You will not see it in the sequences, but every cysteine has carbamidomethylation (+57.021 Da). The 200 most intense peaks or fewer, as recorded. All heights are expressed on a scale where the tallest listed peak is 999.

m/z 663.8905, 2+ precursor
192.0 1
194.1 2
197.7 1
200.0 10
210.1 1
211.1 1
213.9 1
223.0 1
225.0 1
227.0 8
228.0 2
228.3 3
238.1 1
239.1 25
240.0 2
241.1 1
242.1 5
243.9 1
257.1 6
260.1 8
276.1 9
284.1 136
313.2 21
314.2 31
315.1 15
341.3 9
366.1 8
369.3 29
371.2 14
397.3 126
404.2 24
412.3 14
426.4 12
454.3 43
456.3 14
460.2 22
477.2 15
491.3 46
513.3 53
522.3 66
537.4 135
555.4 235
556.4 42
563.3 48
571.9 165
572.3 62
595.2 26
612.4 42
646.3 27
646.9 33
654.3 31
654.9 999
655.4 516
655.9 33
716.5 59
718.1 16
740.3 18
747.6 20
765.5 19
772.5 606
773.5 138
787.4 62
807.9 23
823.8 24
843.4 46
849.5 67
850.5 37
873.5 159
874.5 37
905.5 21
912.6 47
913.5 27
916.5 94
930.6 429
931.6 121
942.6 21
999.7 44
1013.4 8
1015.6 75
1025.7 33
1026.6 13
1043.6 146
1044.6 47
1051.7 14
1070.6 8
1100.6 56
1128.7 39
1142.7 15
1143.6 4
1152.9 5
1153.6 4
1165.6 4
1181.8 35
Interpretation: ALVLGTPLASGATR
Confidence: very strong, 99%
Alternative assignments: none in contention
Modified residues: none | Chemical formula: C58H103N17O18 | Calculated monoisotopic mass: 1325.7667 Da | Backbone bonds with an ion: 7 of 13 | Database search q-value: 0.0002 | Precursor neutral mass: 1325.766 Da | Residues the ladder does not order: A1-L2, P7-A9, G11-R14
Assigned peaks: b3 (284.1); a4 (369.3); b4 (397.3); y4 (404.2); b5 (454.3); y5 (491.3); y11++ (522.3); b6-H2O (537.4); b6 (555.4); b6 13C (556.4); y12++ (571.9); precursor-H2O++ (654.9); b8-H2O (747.6); y8 (772.5); y8 13C (773.5); y9 (873.5); y9 13C (874.5); b10-H2O (905.5); y10-H2O (912.6); y10 (930.6); y10 13C (931.6); y11-H2O (1025.7); y11 (1043.6); y11 13C (1044.6)

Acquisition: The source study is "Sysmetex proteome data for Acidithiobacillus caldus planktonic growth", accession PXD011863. Source species: Acidithiobacillus caldus. Sample conditions: material: planktonic cells. The proteins were cleaved with trypsin. The mass spectrometer was LTQ Orbitrap Elite. Fragment masses are of low resolution, good to about 0.5 m/z.